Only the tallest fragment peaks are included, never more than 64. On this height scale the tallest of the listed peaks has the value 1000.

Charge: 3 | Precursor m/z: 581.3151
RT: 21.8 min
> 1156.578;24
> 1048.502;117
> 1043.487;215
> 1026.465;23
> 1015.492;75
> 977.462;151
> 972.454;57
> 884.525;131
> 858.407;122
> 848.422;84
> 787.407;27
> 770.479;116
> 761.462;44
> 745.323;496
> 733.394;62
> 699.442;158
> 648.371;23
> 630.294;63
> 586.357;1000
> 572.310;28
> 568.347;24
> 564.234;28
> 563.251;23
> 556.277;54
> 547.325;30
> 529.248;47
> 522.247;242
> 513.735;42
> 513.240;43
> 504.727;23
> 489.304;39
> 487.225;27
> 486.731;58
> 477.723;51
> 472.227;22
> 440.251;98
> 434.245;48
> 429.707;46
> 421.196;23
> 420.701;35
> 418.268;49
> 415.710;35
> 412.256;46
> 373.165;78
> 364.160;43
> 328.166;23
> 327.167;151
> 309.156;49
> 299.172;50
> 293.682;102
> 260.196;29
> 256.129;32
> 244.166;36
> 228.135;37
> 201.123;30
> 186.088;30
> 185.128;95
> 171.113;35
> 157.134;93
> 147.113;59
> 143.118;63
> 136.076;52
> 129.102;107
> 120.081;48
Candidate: GRGNSGTDLNAIPASAIK [secure, 99%]
Modifications: none; Calculated monoisotopic mass: 1740.9119 Da; Precursor mass error: +6.7 ppm; Intensity explained: 79%; Backbone bonds with an ion: 12 of 17; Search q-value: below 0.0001; Protein match: TonB-dependent receptor (Celly_2987, F0RCS2); Location: 196-213; Taxon: Cellulophaga lytica; Neutral mass: 1740.923 Da; Stretches of unproven order: G1-S5, S15-A16
Peak annotations: y1 (147.113) | y2 (260.196) | y4 (418.268) | y5 (489.304) | y6 (586.357) | y6²⁺ (293.682) | y7 (699.442) | y8 (770.479) | y9 (884.525) | b5 (472.227) | b6 (529.248) | b7 (630.294) | b8 (745.323) | b8²⁺ (373.165) | b9 (858.407) | b9²⁺ (429.707) | b10 (972.454) | b10²⁺ (486.731) | b11 (1043.487) | b11²⁺ (522.247) | b12 (1156.578) | y1-H2O (129.102) | y4-NH3²⁺ (201.123) | y6-H2O (568.347) | b8-H2O²⁺ (364.160) | b9-H2O²⁺ (420.701) | b9-NH3²⁺ (421.196) | b10-H2O²⁺ (477.723) | b11-NH3 (1026.465) | b11-H2O²⁺ (513.240) | b11-NH3²⁺ (513.735) | a11 (1015.492) | internal AI-CO (157.134) | internal AI (185.128) | internal NA (186.088) | internal LN (228.135) | internal PAS (256.129) | internal LNA (299.172) | internal PASA (327.167) | internal LNAI (412.256) | internal PASAI (440.251)

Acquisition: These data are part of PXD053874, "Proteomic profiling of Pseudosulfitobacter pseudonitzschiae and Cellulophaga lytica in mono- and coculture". Species listed for the study: Cellulophaga lytica and Pseudosulfitobacter pseudonitzschiae. Conditions of this sample: material: cells from agar colonies; medium: RMAR agar (1.2% agar). The enzyme used for digestion was trypsin. The spectra come from Orbitrap Exploris 480, and fragmentation was by HCD.